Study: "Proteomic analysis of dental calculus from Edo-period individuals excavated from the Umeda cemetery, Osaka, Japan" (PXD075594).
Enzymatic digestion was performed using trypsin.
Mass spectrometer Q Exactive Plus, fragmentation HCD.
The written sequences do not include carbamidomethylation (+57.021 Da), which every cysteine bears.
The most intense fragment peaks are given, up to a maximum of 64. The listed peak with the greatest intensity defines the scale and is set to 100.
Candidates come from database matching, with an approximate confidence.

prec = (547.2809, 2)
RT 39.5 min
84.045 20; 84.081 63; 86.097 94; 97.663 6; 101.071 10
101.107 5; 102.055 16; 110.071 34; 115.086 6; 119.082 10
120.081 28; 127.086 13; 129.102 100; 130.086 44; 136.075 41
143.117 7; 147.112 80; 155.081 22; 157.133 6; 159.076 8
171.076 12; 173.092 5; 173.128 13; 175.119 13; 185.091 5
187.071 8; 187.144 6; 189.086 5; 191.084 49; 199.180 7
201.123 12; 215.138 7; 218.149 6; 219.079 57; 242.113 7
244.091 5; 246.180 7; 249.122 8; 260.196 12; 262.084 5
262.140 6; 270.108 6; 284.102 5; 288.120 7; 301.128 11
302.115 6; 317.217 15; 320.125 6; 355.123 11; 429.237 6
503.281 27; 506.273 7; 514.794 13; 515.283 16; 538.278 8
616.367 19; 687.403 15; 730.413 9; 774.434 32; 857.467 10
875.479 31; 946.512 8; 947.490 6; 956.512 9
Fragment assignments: 84.045 Imm-E-H2O | 84.081 Imm-K-NH3 | 86.097 Imm-L/I | 101.107 Imm-K | 102.055 Imm-E | 129.102 y1-H2O | 130.086 y1-NH3 | 147.112 y1 | 155.081 b2-CH4SO | 159.076 internal-SA | 171.076 internal-TS-H2O | 173.092 internal-AT | 187.071 internal-GE | 189.086 internal-TS | 191.084 a2 | 219.079 b2 | 244.091 internal-GEG | 260.196 y2 | 302.115 b3-H2O | 317.217 y3 | 320.125 b3 | 429.237 y4-NH3 | 503.281 y5 | 515.283 parent-CH4SO++ | 538.278 parent-H2O++ | 616.367 y6 | 687.403 y7 | 774.434 y8 | 857.467 y9-H2O | 875.479 y9 | 946.512 y10
Potential peptides: {"M[Oxidation]ATSAIGEGLK": 0.99}
Mods: oxidation on M1 | Elemental formula: C45H80N12O17S | Mass error: -1.2 ppm | Matched intensity: 70% | Backbone bonds with an ion: 9 of 10 | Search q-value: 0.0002 | Precursor neutral mass: 1092.547 Da | Residues whose order the peaks leave open: G7-E8